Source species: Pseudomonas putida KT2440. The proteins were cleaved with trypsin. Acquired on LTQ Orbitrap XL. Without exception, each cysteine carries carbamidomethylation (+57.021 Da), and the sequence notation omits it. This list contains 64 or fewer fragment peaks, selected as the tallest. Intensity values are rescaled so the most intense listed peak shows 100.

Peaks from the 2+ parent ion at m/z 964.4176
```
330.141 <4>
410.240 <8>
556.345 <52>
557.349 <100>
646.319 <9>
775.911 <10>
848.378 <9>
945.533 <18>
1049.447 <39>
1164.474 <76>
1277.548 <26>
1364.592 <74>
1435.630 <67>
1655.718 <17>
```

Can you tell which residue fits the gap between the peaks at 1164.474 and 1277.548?
The interval measures 113.074 and matches leucine or isoleucine (L/I), residue mass 113.084.

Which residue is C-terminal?
R = arginine.

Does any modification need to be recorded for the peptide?
Nope.

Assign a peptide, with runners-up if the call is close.
GSQGYASIDSNSDNDELR (prob. 0.99)

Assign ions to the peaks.
646.319 (y5), 848.378 (y7 +SD), 1049.447 (y9 +SN), 1164.474 (y10 +D), 1277.548 (y11 +I), 1364.592 (y12 +S), 1435.630 (y13 +A), 1655.718 (y15 +GY), 330.141 (b4)

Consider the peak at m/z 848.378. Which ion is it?
Identity of m/z 848.378: y7 - the last 7 residues (SDNDELR), charge 1+.

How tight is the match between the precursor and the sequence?
The computed m/z is 964.4168; the error is therefore +0.8 ppm.